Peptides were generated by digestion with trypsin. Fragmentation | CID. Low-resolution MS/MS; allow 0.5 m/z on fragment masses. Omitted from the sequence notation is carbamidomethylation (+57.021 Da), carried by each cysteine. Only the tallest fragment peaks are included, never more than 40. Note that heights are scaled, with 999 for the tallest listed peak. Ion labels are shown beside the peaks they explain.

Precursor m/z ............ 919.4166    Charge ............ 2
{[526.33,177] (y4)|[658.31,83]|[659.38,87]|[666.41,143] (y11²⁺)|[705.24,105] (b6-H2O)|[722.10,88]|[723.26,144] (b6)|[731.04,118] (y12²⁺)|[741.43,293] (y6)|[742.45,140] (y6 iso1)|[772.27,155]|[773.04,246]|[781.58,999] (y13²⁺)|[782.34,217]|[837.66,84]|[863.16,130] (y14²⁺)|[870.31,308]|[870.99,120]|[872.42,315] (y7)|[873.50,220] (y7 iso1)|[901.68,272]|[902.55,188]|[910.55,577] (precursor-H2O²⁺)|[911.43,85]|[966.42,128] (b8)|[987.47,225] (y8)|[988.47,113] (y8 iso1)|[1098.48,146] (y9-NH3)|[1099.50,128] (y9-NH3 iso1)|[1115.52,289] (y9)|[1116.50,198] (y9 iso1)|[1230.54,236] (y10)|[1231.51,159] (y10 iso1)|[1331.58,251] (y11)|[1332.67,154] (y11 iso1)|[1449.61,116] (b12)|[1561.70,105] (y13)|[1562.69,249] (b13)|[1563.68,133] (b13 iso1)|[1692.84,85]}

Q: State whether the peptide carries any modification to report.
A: No, nothing to report.

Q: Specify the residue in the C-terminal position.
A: That is lysine (K).

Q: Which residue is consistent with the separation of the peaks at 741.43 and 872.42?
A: Delta = 130.99; match: methionine (M) (residue mass 131.04).

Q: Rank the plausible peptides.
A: LYTETDQDMSQHIEK
P(correct): 99%

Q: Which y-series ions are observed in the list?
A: y4, y6, y7, y8, y9, y10, y11, y12, y13 and y14.

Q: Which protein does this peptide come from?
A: Complement component 1 Q subcomponent-binding protein, mitochondrial (CGI_10004885, K1PX73), residues 98 to 112 (other genes whose proteins hold it: 1).

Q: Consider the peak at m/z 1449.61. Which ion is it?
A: The signal at m/z 1449.61 corresponds to b12, namely the first 12 residues (LYTETDQDMSQH), charge 1+.

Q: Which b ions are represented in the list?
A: b6, b8, b12 and b13.